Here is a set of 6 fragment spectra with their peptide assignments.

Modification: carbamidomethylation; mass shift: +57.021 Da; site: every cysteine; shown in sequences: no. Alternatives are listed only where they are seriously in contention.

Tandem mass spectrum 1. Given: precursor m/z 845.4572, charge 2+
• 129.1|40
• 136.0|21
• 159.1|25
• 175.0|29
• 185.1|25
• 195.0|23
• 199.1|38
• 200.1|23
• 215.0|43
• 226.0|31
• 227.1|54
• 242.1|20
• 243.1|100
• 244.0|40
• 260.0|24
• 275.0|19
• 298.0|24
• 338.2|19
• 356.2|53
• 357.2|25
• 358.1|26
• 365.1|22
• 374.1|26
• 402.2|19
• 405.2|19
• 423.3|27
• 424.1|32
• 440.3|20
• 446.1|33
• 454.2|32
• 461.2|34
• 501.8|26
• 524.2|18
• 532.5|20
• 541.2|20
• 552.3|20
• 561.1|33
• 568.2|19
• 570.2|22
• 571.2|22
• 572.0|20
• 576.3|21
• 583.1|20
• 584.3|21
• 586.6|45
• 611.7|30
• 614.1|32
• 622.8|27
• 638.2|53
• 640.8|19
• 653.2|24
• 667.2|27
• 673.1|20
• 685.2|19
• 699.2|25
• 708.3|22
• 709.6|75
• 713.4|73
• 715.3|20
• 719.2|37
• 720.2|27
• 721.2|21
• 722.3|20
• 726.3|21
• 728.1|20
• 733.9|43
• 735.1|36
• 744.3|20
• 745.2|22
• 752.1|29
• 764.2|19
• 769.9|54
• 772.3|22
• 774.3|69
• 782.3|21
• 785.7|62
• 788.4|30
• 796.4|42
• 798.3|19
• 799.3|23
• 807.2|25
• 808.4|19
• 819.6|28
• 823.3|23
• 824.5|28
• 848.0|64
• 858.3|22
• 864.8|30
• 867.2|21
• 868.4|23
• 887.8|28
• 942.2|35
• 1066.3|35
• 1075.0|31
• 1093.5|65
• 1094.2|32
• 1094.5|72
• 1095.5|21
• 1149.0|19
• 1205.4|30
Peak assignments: y2 +LK = 260.0; y3 +Y = 423.3; y4 +F = 570.2; y5 +E = 699.2; y6 +P = 796.4; y7 +A = 867.2; y9 +PE = 1093.5; b2 +EL = 243.1; b3 +L = 356.2; b7 = 823.3; y1-H2O = 129.1; y2-H2O = 242.1; y3-H2O = 405.2; y4-H2O = 552.3; b3-H2O = 338.2; a2 = 215.0; imm(Y) = 136.0
Candidates:
- ELLIQPEAPEFYLK (90%)

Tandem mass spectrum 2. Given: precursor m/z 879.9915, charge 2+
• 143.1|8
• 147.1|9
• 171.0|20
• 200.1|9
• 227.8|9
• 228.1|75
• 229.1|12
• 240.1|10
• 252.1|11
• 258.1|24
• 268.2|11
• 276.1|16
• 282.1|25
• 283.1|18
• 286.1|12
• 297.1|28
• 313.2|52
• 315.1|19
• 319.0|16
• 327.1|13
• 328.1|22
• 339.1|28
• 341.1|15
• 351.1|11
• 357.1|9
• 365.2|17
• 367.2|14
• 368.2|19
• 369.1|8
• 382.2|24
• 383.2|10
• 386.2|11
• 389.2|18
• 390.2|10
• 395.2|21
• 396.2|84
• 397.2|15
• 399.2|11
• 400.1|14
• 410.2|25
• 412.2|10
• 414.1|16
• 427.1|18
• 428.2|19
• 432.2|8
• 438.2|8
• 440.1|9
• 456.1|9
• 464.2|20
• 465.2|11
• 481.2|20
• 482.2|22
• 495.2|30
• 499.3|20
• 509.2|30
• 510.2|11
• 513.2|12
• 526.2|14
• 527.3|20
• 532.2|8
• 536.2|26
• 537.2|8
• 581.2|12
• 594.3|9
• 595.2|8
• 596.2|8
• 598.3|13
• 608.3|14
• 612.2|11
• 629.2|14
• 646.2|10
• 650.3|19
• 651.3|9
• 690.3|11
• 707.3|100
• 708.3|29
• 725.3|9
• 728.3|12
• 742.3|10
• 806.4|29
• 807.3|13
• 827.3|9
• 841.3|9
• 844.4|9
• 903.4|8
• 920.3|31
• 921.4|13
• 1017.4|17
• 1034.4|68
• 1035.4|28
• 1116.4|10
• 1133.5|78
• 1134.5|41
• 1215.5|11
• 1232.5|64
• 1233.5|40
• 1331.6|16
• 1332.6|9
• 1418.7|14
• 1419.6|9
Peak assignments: y1 +K = 147.1; y2 +E = 276.1; y3 +L = 389.2; y4 +F = 536.2; y5 +N = 650.3; y6 +G = 707.3; y7 +V = 806.4; y8 +N = 920.3; y9 +N = 1034.4; y10 +V = 1133.5; y11 +V = 1232.5; y12 +V = 1331.6; y13 +S = 1418.7; b2 +LG = 171.0; b3 +G = 228.1; b4 +L = 341.1; b5 +S = 428.2; b6 +V = 527.3; b8 +VV = 725.3; y2-H2O = 258.1; y6-NH3 = 690.3; y8-NH3 = 903.4; y11-NH3 = 1215.5; b5-H2O = 410.2; b6-H2O = 509.2; b7-H2O = 608.3; a2 = 143.1; a3 = 200.1; a4 = 313.2; a5 = 400.1; a6 = 499.3; a7 = 598.3; b6-H2O isotope = 510.2; y4 isotope = 537.2; y5 isotope = 651.3; y6 isotope = 708.3; y7 isotope = 807.3; y8 isotope = 921.4; y9 isotope = 1035.4; y10 isotope = 1134.5; y11 isotope = 1233.5; y12 isotope = 1332.6; y13 isotope = 1419.6
Candidates:
- LGGLSVVVNNVGNFLEK (99%)

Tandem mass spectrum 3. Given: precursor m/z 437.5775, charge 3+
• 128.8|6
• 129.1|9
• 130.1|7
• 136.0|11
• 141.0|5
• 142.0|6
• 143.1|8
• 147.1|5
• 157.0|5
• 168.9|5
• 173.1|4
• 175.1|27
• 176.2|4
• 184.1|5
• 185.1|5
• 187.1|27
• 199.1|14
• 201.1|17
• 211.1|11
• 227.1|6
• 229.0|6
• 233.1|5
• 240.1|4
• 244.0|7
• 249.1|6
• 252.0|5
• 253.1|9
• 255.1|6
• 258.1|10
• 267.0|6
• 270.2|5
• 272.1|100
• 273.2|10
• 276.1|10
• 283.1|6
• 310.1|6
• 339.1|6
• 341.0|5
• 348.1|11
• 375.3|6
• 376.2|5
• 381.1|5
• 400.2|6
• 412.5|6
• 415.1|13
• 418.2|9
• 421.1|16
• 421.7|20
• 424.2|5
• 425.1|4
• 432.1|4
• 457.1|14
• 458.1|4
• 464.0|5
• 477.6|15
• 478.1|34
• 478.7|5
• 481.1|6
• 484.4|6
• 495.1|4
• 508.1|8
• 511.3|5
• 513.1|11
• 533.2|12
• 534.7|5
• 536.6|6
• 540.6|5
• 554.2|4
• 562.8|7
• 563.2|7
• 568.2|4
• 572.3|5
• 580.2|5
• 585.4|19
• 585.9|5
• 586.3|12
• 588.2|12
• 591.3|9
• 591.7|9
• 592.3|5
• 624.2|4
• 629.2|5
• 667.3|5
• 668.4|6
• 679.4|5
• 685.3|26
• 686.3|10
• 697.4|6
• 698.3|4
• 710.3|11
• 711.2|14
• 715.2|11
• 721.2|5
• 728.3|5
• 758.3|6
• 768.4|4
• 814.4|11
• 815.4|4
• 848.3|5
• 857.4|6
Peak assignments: y1 +R = 175.1; y3 +NE = 418.2; y5 +GI = 588.2; y6 +P = 685.3; y7²⁺ +R = 421.7; y8²⁺ +I = 478.1; y11²⁺ +GGL = 591.3; b2 +EG = 187.1; b3 +G = 244.0; y6 isotope = 686.3
Candidates:
- EGGLIRPGINER (99%)

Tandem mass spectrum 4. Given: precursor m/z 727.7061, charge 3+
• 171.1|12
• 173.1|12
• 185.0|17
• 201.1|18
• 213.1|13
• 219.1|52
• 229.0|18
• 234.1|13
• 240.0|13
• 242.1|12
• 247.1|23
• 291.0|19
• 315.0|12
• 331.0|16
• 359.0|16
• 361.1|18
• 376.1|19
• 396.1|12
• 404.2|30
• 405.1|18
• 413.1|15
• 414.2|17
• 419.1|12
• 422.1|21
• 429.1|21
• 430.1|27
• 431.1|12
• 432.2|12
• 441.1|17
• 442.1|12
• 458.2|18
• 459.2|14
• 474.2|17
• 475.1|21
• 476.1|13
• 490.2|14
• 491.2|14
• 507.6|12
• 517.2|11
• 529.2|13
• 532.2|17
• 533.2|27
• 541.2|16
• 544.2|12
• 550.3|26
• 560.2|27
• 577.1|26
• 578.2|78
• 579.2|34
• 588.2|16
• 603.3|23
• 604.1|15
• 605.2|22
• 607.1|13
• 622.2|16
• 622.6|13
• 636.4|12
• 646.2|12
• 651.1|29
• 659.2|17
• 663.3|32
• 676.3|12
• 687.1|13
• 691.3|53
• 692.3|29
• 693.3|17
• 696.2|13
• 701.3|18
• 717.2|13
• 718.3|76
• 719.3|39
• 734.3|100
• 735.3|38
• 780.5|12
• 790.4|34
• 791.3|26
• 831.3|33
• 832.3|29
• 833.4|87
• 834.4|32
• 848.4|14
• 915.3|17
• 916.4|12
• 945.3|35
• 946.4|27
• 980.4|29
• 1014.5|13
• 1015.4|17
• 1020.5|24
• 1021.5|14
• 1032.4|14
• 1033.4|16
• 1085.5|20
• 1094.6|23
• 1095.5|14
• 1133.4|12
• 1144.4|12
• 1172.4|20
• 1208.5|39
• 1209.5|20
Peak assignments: y2 +SK = 234.1; y3 +G = 291.0; y4 +I = 404.2; y5 +S = 491.2; y6 +S = 578.2; y7 +I = 691.3; y8 +V = 790.4; y10 +TE = 1020.5; b3 +RFG = 361.1; b4 +I = 474.2; b5 +E = 603.3; b6 +D = 718.3; b7 +L = 831.3; b8 +N = 945.3; b9 +S = 1032.4; b12²⁺ +ETE = 696.2; y6-H2O = 560.2; b6-NH3 = 701.3; b9-NH3 = 1015.4; y6 isotope = 579.2; y7 isotope = 692.3; b6 isotope = 719.3; b8 isotope = 946.4; y10 isotope = 1021.5
Candidates:
- RFGIEDLNSETEVISSIGSK (99%)

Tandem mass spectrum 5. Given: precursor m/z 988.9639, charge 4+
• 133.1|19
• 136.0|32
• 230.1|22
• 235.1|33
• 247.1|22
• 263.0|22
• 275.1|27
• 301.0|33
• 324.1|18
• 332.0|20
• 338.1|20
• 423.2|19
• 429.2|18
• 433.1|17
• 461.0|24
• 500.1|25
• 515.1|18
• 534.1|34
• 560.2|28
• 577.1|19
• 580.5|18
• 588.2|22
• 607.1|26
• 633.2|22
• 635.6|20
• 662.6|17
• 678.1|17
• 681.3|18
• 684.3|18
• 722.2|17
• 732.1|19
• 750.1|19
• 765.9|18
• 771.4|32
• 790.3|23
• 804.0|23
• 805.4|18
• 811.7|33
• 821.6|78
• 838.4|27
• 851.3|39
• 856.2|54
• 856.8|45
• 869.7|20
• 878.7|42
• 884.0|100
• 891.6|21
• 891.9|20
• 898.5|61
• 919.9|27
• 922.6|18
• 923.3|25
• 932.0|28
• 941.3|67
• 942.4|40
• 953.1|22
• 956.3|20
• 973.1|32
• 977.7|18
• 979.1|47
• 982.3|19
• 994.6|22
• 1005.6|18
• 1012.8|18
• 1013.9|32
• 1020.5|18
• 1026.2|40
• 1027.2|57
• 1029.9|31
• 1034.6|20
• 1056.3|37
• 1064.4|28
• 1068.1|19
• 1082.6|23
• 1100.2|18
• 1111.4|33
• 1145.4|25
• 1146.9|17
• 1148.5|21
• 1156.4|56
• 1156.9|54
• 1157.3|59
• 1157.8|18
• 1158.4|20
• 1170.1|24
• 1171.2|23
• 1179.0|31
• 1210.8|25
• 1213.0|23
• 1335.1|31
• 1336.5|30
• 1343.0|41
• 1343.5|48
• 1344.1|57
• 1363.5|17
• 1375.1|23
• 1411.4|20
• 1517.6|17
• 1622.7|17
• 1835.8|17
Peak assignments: y2 +QK = 275.1; y4 +GT = 433.1; y5 +T = 534.1; y6 +F = 681.3; y8 +PY = 941.3; y12 = 1336.5; y14²⁺ +VW = 811.7; y16 +VD = 1835.8; y20²⁺ = 1156.4; y20³⁺ = 771.4; y24²⁺ = 1343.5; b2 +VY = 263.0; b3 +C = 423.2; b5-NH3 = 577.1; b7-NH3 = 805.4; b20-H2O²⁺ = 1100.2; a2 = 235.1; imm(Y) = 136.0; y8 isotope = 942.4
Candidates:
- VYCNGEVVM[+15.9949]TVGSTQPEIHVDVWSGNHPYFTGTQK (90%)

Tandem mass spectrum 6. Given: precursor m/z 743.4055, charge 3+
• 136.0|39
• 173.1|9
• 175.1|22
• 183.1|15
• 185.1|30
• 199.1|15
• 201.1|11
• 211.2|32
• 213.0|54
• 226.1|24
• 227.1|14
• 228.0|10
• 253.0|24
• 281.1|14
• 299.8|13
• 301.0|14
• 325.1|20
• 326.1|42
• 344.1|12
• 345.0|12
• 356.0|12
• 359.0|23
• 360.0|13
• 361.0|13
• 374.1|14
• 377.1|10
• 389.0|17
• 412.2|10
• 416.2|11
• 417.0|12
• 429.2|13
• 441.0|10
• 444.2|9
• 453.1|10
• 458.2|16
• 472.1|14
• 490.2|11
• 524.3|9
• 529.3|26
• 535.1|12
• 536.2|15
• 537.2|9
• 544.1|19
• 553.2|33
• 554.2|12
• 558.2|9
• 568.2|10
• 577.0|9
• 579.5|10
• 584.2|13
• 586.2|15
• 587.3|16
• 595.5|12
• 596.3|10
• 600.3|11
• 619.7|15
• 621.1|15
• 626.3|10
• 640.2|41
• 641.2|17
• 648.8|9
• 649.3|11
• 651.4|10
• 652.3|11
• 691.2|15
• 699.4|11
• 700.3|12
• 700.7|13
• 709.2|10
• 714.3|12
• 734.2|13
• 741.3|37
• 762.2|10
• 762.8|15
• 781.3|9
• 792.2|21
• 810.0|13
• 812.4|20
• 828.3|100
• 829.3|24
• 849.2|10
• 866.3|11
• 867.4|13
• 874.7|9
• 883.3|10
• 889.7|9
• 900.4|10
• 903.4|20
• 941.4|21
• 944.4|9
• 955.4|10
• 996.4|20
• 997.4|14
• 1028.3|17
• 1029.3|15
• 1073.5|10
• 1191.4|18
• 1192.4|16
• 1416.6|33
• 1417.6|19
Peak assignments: y1 +R = 175.1; y5 = 553.2; y6 +S = 640.2; y7 +T = 741.3; y8 +S = 828.3; y9 +I = 941.4; y10 +S = 1028.3; y11 +Y = 1191.4; y13 +PQ = 1416.6; y13²⁺ = 709.2; b2 +LV = 213.0; b3 +I = 326.1; b6 +LPL = 649.3; b7 +Y = 812.4; a2 = 185.1; b5 or y5-NH3 = 536.2; imm(Y) = 136.0; y5 isotope = 554.2; y6 isotope = 641.2; y8 isotope = 829.3; y11 isotope = 1192.4; y13 isotope = 1417.6
Candidates:
- LVILPLYPQYSISTSGSSFR (99%)

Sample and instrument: Organism of origin: Trichodesmium erythraeum IMS101. Sample details: strain: IMS101. The digest was prepared with trypsin. MS instrument: Orbitrap Fusion. Fragments were measured at unit resolution, so match them within 0.5 m/z.